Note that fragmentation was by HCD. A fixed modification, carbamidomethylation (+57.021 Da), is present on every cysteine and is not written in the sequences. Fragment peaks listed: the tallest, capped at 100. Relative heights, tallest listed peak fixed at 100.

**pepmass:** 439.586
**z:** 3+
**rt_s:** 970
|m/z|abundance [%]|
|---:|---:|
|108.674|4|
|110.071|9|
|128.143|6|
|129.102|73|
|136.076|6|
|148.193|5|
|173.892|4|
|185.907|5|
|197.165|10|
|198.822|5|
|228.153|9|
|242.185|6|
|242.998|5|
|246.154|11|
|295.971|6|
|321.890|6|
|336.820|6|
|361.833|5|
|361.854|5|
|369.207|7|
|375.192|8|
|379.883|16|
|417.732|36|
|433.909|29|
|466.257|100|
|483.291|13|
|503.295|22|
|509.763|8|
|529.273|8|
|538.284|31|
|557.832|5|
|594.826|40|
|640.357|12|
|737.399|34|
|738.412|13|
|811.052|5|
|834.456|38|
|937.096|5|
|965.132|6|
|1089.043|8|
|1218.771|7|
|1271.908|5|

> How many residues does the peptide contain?
Peptide length = 12 residues.

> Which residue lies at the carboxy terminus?
R = arginine.

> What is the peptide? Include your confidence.
KLGSPPPHKEAR [0.99]

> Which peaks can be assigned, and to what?
imm. H = 110.071 | b2 = 242.185 | y2 = 246.154 | y6^2 = 369.207 | y3 = 375.192 | y7^2 = 417.732 | parent-NH3^3 = 433.909 | y8^2 = 466.257 | b5 = 483.291 | y4 = 503.295 | y10-H2O^2 = 529.273 | y10^2 = 538.284 | y11^2 = 594.826 | y5 = 640.357 | y6 = 737.399 | y7 = 834.456

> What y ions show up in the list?
y2, y3, y4, y5, y6, y7, y8, y10 and y11.

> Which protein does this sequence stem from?
Switch-associated protein 70 (SWAP70, Q9UH65), residues 309 to 320.